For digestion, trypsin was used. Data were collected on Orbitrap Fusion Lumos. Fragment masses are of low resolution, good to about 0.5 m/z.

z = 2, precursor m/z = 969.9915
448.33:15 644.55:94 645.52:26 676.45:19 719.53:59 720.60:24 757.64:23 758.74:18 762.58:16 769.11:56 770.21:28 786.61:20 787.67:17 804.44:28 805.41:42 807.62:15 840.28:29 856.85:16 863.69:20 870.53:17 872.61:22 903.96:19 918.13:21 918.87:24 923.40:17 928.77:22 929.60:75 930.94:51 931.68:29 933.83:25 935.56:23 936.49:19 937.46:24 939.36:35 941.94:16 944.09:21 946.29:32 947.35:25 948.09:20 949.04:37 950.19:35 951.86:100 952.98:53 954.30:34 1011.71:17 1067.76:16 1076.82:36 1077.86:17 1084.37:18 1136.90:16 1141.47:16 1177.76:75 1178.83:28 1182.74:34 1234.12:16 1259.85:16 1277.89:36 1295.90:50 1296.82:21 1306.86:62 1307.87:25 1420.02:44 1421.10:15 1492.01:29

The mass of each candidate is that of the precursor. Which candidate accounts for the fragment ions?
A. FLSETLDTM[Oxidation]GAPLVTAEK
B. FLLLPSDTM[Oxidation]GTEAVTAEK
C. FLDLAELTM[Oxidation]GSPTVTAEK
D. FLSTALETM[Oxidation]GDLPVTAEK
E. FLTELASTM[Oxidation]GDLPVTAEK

FLSTALETM[Oxidation]GDLPVTAEK, option D. b and y ions matched in the spectrum: 5 for A, 4 for B, 4 for C, 16 for D and 14 for E.

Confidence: 99%
Ions assigned:
m/z 644.55: y6
m/z 929.60: y9
m/z 1177.76: y11
m/z 1306.86: y12
m/z 1295.90: b12
m/z 1420.02: y13
m/z 1277.89: b12-H2O
m/z 1076.82: y10
m/z 1182.74: b11
m/z 840.28: y16 2+
m/z 1492.01: b14
m/z 1178.83: y11 13C
m/z 645.52: y6 13C
m/z 1307.87: y12 13C
m/z 757.64: y7
m/z 872.61: y8
m/z 1296.82: b12 13C
m/z 863.69: b8
m/z 1077.86: y10 13C
m/z 1067.76: b10
m/z 762.58: b7
m/z 1421.10: y13 13C
m/z 448.33: y4